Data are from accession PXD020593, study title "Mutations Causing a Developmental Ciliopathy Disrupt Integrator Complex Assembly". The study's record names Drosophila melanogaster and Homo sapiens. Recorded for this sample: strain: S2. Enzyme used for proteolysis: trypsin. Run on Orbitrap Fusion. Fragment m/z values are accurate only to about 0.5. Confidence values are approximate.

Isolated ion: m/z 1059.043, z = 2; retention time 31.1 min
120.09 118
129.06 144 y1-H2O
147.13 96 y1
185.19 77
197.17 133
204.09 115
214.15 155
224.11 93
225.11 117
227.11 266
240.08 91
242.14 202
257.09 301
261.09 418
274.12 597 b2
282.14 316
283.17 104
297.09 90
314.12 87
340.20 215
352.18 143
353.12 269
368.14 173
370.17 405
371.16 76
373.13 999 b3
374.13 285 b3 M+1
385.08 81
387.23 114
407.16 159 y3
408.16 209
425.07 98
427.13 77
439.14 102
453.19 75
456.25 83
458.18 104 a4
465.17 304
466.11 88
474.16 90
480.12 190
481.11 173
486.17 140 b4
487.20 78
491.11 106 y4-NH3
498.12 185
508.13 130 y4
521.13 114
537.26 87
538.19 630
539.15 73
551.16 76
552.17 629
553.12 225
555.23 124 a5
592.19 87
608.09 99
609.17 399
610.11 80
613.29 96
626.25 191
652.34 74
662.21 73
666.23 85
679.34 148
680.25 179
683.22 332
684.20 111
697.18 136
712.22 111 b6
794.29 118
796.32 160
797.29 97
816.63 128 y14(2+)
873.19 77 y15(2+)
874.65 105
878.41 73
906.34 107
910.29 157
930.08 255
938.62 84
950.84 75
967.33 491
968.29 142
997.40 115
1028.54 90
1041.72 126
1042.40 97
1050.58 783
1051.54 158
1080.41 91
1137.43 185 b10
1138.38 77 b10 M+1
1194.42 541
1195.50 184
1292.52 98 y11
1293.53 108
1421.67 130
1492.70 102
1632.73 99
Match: LC[+57.0215]VIPEIPTNNMNLTPYK 99%
Modified residues: carbamidomethylation on C2
Calculated mass: 2116.0697 Da
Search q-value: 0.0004